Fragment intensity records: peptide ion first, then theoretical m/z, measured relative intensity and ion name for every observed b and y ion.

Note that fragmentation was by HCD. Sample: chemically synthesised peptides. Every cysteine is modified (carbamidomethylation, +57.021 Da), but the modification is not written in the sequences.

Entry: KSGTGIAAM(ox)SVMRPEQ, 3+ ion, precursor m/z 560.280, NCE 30
147.076 / 39 (y1+);
308.177 / 7 (b7++);
343.695 / 12 (b8++);
373.172 / 15 (y3+);
380.195 / 2 (y6++);
417.213 / 7 (b9++);
431.225 / 5 (b5+);
460.729 / 2 (b10++);
497.228 / 5 (y8++);
529.273 / 20 (y4+);
544.309 / 22 (b6+);
615.346 / 37 (b7+);
653.834 / 10 (b13++);
660.313 / 100 (y5+);
686.383 / 54 (b8+);
732.353 / 2 (y14++);
759.382 / 22 (y6+);
833.419 / 7 (b9+);
846.414 / 54 (y7+);
920.451 / 10 (b10+);
993.449 / 5 (y8+)

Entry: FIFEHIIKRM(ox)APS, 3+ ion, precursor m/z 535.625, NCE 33
106.050 / 5 (y1+);
203.103 / 16 (y2+);
261.160 / 14 (b2+);
274.140 / 1 (y3+);
534.803 / 31 (y9++);
577.276 / 5 (y5+);
599.324 / 12 (y10++);
672.858 / 100 (y11++);
705.371 / 8 (y6+);
729.400 / 23 (y12++);
818.455 / 14 (y7+);
931.539 / 7 (y8+);
1068.598 / 2 (y9+)

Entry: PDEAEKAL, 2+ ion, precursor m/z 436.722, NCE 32
132.102 / 57 (y1+);
203.139 / 45 (y2+);
213.087 / 100 (b2+);
331.234 / 58 (y3+);
342.130 / 63 (b3+);
371.174 / 39 (b7++);
413.167 / 53 (b4+);
460.277 / 19 (y4+);
531.314 / 22 (y5+);
542.209 / 49 (b5+);
660.356 / 22 (y6+);
670.304 / 21 (b6+);
741.341 / 11 (b7+);
775.383 / 66 (y7+)

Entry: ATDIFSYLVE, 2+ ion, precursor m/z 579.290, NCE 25
148.060 / 100 (y1+);
247.129 / 70 (y2+);
288.119 / 22 (b3+);
401.203 / 21 (b4+);
610.308 / 13 (y5+);
798.367 / 29 (b7+);
911.451 / 36 (b8+);
1010.519 / 15 (b9+)

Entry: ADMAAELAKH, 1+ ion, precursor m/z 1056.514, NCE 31
156.077 / 77 (y1+);
284.172 / 35 (y2+);
318.112 / 28 (b3+);
355.209 / 32 (y3+);
389.149 / 41 (b4+);
460.186 / 55 (b5+);
468.293 / 29 (y4+);
589.229 / 100 (b6+);
597.336 / 9 (y5+);
668.373 / 12 (y6+);
702.313 / 42 (b7+);
773.350 / 22 (b8+);
870.450 / 11 (y8+)

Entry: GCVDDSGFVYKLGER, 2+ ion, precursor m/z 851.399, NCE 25
218.059 / 100 (b2+);
361.183 / 67 (y3+);
474.267 / 67 (y4+);
578.311 / 33 (y10++);
635.825 / 67 (y11++);
693.338 / 33 (y12++);
742.873 / 100 (y13++);
765.425 / 67 (y6+);
864.494 / 67 (y7+);
1068.584 / 67 (y9+);
1155.616 / 67 (y10+);
1270.643 / 33 (y11+);
1385.670 / 67 (y12+)

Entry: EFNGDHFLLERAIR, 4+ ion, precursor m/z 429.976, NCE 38
175.119 / 29 (y1+);
258.174 / 14 (y4++);
288.203 / 3 (y2+);
322.696 / 5 (y5++);
359.240 / 11 (y3+);
379.238 / 18 (y6++);
385.565 / 24 (y9+++);
423.907 / 2 (y10+++);
435.780 / 48 (y7++);
442.914 / 3 (y11+++);
509.314 / 100 (y8++);
515.341 / 2 (y4+);
577.843 / 28 (y9++);
635.357 / 3 (y10++);
644.384 / 1 (y5+);
663.867 / 4 (y11++);
757.468 / 2 (y6+);
870.552 / 2 (y7+)

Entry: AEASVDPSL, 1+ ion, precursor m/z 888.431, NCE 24
201.087 / 3 (b2+);
219.134 / 3 (y2+);
272.124 / 11 (b3+);
316.187 / 62 (y3+);
359.156 / 11 (b4+);
431.214 / 64 (y4+);
458.225 / 14 (b5+);
530.282 / 6 (y5+);
573.251 / 100 (b6+);
617.314 / 9 (y6+);
670.304 / 4 (b7+);
688.351 / 14 (y7+);
757.336 / 11 (b8+)

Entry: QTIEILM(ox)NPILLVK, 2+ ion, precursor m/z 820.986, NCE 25
147.113 / 26 (y1+);
230.114 / 27 (b2+);
246.181 / 30 (y2+);
343.198 / 14 (b3+);
359.265 / 30 (y3+);
472.240 / 31 (b4+);
472.349 / 18 (y4+);
585.324 / 27 (b5+);
649.891 / 5 (y11++);
682.486 / 26 (y6+);
698.408 / 20 (b6+);
706.433 / 13 (y12++);
756.957 / 1 (y13++);
796.529 / 37 (y7+);
845.444 / 5 (b7+);
943.565 / 66 (y8+);
959.487 / 6 (b8+);
1056.649 / 100 (y9+);
1169.733 / 48 (y10+);
1282.708 / 8 (b11+);
1298.775 / 50 (y11+);
1395.792 / 7 (b12+);
1411.859 / 26 (y12+);
1494.860 / 5 (b13+)

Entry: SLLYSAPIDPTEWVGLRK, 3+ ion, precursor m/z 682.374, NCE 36
147.113 / 3 (y1+);
201.123 / 85 (b2+);
303.214 / 4 (y2+);
314.207 / 20 (b3+);
416.298 / 2 (y3+);
473.319 / 20 (y4+);
543.309 / 22 (y9++);
572.388 / 12 (y5+);
600.822 / 13 (y10++);
657.364 / 3 (y11++);
705.891 / 37 (y12++);
741.409 / 9 (y13++);
758.467 / 23 (y6+);
784.925 / 2 (y14++);
887.510 / 9 (y7+);
988.557 / 8 (y8+);
1085.610 / 100 (y9+);
1200.637 / 35 (y10+);
1313.721 / 8 (y11+);
1410.774 / 12 (y12+);
1568.843 / 2 (y14+)

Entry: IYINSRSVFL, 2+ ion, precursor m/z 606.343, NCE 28
132.102 / 5 (y1+);
277.155 / 45 (b2+);
279.170 / 26 (y2+);
374.211 / 9 (b6++);
390.239 / 2 (b3+);
417.727 / 3 (b7++);
467.261 / 2 (b8++);
468.269 / 2 (y8++);
540.795 / 2 (b9++);
549.801 / 2 (y9++);
621.372 / 2 (y5+);
708.404 / 11 (y6+);
747.415 / 2 (b6+);
822.447 / 55 (y7+);
834.447 / 6 (b7+);
933.515 / 41 (b8+);
935.531 / 100 (y8+);
1080.584 / 11 (b9+);
1098.594 / 29 (y9+)

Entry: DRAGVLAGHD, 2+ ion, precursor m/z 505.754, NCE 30
271.104 / 42 (y2+);
272.135 / 3 (b2+);
328.125 / 25 (y3+);
342.195 / 3 (b7++);
399.162 / 14 (y4+);
439.236 / 45 (b9++);
448.241 / 76 (y9++);
499.262 / 11 (b5+);
512.246 / 6 (y5+);
612.346 / 18 (b6+);
668.336 / 3 (y7+);
683.383 / 25 (b7+);
739.373 / 5 (y8+);
740.405 / 100 (b8+)